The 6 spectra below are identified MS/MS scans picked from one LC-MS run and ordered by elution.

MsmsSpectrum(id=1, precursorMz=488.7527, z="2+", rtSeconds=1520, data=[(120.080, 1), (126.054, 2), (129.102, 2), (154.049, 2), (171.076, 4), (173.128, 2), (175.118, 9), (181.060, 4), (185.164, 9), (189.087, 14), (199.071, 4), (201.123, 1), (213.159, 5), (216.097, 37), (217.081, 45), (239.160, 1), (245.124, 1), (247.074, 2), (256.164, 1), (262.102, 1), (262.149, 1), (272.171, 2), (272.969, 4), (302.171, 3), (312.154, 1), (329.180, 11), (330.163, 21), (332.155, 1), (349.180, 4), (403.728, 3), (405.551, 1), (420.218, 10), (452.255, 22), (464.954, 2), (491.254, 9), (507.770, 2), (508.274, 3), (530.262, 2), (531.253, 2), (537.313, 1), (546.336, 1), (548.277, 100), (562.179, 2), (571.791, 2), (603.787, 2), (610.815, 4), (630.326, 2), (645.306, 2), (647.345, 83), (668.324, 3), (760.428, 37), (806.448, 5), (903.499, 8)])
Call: SQ[Deamidated]IVGAASSR, probability 0.99
Calculated monoisotopic mass: 975.4985 Da
Precursor mass error: -7.9 ppm
Bond coverage: 8 of 9
Fragment matches: 175.118 -> y1, 262.149 -> y2, 349.180 -> y3, 420.218 -> y4, 491.254 -> y5, 548.277 -> y6, 647.345 -> y7, 760.428 -> y8, 217.081 -> b2, 330.163 -> b3, 245.124 -> y2-NH3, 332.155 -> y3-NH3, 530.262 -> y6-H2O, 531.253 -> y6-NH3, 199.071 -> b2-H2O, 312.154 -> b3-H2O, 189.087 -> a2, 302.171 -> a3, 185.164 -> int IV-CO, 213.159 -> int IV

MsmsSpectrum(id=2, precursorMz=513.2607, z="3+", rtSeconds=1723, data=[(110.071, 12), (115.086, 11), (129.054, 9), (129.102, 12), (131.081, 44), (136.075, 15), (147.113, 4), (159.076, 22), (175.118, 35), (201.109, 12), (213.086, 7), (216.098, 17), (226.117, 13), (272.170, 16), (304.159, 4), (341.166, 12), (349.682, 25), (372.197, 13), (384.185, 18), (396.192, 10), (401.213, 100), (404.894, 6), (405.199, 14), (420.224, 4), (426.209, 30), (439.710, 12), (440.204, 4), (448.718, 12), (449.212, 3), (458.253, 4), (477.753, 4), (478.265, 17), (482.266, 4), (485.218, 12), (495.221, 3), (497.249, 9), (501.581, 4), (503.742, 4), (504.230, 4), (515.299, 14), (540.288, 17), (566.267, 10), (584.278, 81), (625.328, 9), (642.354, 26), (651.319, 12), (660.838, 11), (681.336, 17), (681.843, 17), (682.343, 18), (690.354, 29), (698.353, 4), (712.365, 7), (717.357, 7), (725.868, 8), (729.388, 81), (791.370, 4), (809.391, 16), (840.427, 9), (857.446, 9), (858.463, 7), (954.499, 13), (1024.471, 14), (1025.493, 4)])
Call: SAGRPDPQSQLPER, probability 0.99
Calculated monoisotopic mass: 1536.7645 Da
Precursor mass error: -2.7 ppm
Bond coverage: 12 of 13
Fragment matches: 175.118 -> y1, 304.159 -> y2, 401.213 -> y3, 201.109 -> y3²⁺, 642.354 -> y5, 729.388 -> y6, 857.446 -> y7, 954.499 -> y8, 477.753 -> y8²⁺, 690.354 -> y12²⁺, 725.868 -> y13²⁺, 159.076 -> b2, 216.098 -> b3, 372.197 -> b4, 584.278 -> b6, 681.336 -> b7, 341.166 -> b7²⁺, 809.391 -> b8, 405.199 -> b8²⁺, 448.718 -> b9²⁺, 1024.471 -> b10, 682.343 -> b13²⁺, 384.185 -> y3-NH3, 625.328 -> y5-NH3, 712.365 -> y6-NH3, 840.427 -> y7-NH3, 420.224 -> y7-H2O²⁺, 681.843 -> y12-NH3²⁺, 717.357 -> y13-NH3²⁺, 566.267 -> b6-H2O, 791.370 -> b8-H2O, 396.192 -> b8-H2O²⁺, 439.710 -> b9-H2O²⁺, 440.204 -> b9-NH3²⁺, 503.742 -> b10-H2O²⁺, 504.230 -> b10-NH3²⁺, 131.081 -> a2, 213.086 -> int PD, 226.117 -> int PQ, 426.209 -> int GRPD

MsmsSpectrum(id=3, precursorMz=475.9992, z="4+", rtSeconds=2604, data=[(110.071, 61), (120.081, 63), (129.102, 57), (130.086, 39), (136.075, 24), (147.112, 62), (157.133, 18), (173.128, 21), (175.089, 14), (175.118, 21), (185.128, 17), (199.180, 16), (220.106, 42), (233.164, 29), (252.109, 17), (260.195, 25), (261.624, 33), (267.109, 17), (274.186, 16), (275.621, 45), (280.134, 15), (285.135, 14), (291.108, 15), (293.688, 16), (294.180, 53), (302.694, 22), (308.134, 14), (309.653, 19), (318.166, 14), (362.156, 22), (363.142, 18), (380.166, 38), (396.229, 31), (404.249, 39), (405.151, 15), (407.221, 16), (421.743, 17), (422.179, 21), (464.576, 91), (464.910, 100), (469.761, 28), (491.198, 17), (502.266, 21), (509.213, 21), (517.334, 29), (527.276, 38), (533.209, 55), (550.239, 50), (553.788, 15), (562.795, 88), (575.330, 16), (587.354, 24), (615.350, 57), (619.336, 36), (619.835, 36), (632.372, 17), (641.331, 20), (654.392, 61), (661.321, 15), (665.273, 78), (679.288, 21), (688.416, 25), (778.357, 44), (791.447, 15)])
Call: [Acetyl]-EHNQLLADFHHIGSIK, probability 0.90
Calculated monoisotopic mass: 1899.9591 Da
Precursor mass error: +4.5 ppm
Bond coverage: 10 of 15
Fragment matches: 147.112 -> y1, 260.195 -> y2, 404.249 -> y4, 517.334 -> y5, 654.392 -> y6, 791.447 -> y7, 396.229 -> y7²⁺, 469.761 -> y8²⁺, 527.276 -> y9²⁺, 562.795 -> y10²⁺, 619.336 -> y11²⁺, 129.102 -> y1-H2O, 130.086 -> y1-NH3, 553.788 -> y10-H2O²⁺, 291.108 -> b2-H2O, 405.151 -> b3-H2O, 533.209 -> b4-H2O, 267.109 -> b4-H2O²⁺, 380.166 -> int HNQ, 110.071 -> H immonium, 120.081 -> F immonium, 619.835 -> y11²⁺+i

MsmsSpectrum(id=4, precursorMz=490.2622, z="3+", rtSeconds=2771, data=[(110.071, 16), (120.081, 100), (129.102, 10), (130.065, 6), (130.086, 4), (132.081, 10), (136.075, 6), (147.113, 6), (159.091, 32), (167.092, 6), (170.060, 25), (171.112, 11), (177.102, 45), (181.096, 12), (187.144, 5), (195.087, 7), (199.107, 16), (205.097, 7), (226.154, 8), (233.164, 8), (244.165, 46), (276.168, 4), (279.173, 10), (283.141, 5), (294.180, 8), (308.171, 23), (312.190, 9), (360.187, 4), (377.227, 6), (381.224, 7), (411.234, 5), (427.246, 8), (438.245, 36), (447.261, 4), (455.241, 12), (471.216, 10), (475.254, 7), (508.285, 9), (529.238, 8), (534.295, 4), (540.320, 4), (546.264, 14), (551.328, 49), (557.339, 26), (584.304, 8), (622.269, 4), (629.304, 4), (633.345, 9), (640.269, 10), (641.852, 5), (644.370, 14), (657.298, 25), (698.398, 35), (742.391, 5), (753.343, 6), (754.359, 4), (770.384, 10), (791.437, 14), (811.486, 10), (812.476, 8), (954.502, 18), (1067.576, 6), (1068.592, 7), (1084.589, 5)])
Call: WPTSGQLFLGHPK selected as M+1, probability 0.90
Calculated monoisotopic mass: 1466.7670 Da
Bond coverage: 8 of 12
Fragment matches: 147.113 -> y1, 244.165 -> y2, 381.224 -> y3, 438.245 -> y4, 551.328 -> y5, 276.168 -> y5²⁺, 698.398 -> y6, 811.486 -> y7, 529.238 -> b5, 657.298 -> b6, 770.384 -> b7, 129.102 -> y1-H2O, 130.086 -> y1-NH3, 226.154 -> y2-H2O, 584.304 -> y11-NH3²⁺, 640.269 -> b6-NH3, 629.304 -> a6, 742.391 -> a7, 167.092 -> int GH-CO, 171.112 -> int LG, 181.096 -> int PT-H2O, 195.087 -> int GH, 199.107 -> int PT, 308.171 -> int LGH, 455.241 -> int FLGH, 471.216 -> int PTSGQ, 110.071 -> H immonium, 120.081 -> F immonium, 159.091 -> W immonium

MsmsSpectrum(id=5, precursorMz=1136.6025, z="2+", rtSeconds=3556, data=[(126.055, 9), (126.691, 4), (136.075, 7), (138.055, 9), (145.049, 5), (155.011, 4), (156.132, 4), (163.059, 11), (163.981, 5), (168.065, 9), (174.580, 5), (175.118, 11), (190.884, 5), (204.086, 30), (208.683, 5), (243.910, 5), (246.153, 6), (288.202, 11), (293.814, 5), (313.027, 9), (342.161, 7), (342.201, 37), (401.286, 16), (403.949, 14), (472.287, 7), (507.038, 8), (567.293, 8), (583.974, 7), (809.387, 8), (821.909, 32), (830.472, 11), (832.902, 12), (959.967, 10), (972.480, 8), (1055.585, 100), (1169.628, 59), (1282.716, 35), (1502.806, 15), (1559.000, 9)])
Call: LDLLANEGYLNPQNDTVILR selected as M+1, probability 0.90
Calculated monoisotopic mass: 2270.1907 Da
Bond coverage: 9 of 19
Fragment matches: 175.118 -> y1, 288.202 -> y2, 401.286 -> y3, 830.472 -> y7, 1055.585 -> y9, 1169.628 -> y10, 1282.716 -> y11, 1502.806 -> y13, 342.201 -> b3, 136.075 -> Y immonium

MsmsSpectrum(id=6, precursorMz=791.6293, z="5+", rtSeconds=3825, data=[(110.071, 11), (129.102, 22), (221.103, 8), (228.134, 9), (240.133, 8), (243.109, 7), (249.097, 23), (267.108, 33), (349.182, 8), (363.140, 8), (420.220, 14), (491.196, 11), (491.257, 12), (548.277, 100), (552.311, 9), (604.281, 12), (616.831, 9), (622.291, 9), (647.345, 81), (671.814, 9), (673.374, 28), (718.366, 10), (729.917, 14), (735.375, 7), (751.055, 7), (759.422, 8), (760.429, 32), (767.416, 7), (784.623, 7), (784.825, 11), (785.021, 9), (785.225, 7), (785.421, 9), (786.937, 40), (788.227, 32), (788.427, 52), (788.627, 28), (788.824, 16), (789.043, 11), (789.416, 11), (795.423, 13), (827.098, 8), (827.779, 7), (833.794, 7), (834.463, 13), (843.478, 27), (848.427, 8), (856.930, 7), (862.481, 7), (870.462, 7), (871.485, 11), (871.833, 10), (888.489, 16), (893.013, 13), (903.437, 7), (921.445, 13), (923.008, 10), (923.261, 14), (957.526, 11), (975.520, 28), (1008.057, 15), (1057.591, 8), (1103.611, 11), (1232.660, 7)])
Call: EHNQLLADFHHIGSIKVTEVLNILEKSQIVGAASSR, probability 0.99
Calculated monoisotopic mass: 3953.1123 Da
Precursor mass error: -0.6 ppm
Bond coverage: 24 of 35
Fragment matches: 349.182 -> y3, 420.220 -> y4, 491.257 -> y5, 548.277 -> y6, 647.345 -> y7, 760.429 -> y8, 888.489 -> y9, 975.520 -> y10, 1103.611 -> y11, 552.311 -> y11²⁺, 1232.660 -> y12, 616.831 -> y12²⁺, 673.374 -> y13²⁺, 729.917 -> y14²⁺, 786.937 -> y15²⁺, 843.478 -> y16²⁺, 893.013 -> y17²⁺, 957.526 -> y18²⁺, 1008.057 -> y19²⁺, 1057.591 -> y20²⁺, 267.108 -> b2, 622.291 -> b5, 735.375 -> b6, 921.445 -> b8, 671.814 -> b11²⁺, 856.930 -> b15²⁺, 870.462 -> b23³⁺, 249.097 -> b2-H2O, 363.140 -> b3-H2O, 491.196 -> b4-H2O, 604.281 -> b5-H2O, 903.437 -> b8-H2O, 788.227 -> precursor-NH3⁵⁺, 228.134 -> int LN, 243.109 -> int NQ, 110.071 -> H immonium, 788.427 -> precursor-NH3⁵⁺+i, 788.627 -> precursor-NH3⁵⁺+2i, 788.824 -> precursor-NH3⁵⁺+3i

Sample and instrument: Taxon: Homo sapiens. Proteins were proteolysed with trypsin. These are HCD spectra.